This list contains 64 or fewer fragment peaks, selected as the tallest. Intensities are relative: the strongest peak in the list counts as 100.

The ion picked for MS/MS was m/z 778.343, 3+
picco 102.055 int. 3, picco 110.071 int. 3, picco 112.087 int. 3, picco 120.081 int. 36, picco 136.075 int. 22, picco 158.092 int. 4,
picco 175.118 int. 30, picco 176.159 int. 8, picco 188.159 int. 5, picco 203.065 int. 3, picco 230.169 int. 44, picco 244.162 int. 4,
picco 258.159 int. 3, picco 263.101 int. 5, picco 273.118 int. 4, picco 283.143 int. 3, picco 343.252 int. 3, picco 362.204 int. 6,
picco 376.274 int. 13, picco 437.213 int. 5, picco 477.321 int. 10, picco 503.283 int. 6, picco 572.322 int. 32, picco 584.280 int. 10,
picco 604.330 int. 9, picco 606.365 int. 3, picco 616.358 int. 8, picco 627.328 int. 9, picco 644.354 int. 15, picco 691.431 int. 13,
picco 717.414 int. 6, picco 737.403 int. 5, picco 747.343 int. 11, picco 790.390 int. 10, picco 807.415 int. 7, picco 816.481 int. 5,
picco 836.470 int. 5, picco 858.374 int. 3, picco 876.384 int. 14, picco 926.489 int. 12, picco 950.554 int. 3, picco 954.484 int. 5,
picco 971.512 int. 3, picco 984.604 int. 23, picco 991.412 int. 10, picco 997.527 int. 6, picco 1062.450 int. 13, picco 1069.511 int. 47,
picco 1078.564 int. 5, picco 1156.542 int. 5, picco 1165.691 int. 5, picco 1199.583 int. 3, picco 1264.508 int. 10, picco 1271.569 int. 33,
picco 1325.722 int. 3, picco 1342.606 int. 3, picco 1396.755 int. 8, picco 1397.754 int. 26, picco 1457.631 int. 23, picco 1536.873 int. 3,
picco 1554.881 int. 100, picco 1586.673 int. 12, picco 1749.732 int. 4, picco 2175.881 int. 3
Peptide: [+229.1629]-REEYFDSDADEYFFDR
Match probability: 99%
Other contenders: none close
Mods: a TMT 6/10/11-plex tag on the N-terminus
Theoretical neutral mass: 2332.0123 Da
Explained intensity: 56%
Bond coverage: 13 of 15
Residues the ladder does not order: R1-E2, F14-D15
Peak assignments: imm E = 102.055, imm R-NH3 = 112.087, imm F = 120.081, imm Y = 136.075, y1-NH3 = 158.092, y1 = 175.118, DS internal = 203.065, whole tag = 230.169, b2(2+) = 258.159, FD internal = 263.101, y2-NH3 = 273.118, y3 = 437.213, y4 = 584.280, a3 = 616.358, b3-NH3 = 627.328, b3 = 644.354, y5 = 747.343, b4-NH3 = 790.390, b4 = 807.415, y6-H2O = 858.374, y6 = 876.384, a5 = 926.489, b5 = 954.484, y7 = 991.412, y8 = 1062.450, b6 = 1069.511, b7 = 1156.542, y10 = 1264.508, b8 = 1271.569, b9 = 1342.606, b10 = 1457.631, b11 = 1586.673, b12 = 1749.732

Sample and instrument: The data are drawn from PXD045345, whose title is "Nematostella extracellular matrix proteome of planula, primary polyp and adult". Material from Nematostella vectensis was analysed. Sample conditions: material: decellularized mesoglea (extracellular matrix). The proteins had been digested by trypsin. The experiment used Q Exactive as its mass spectrometer.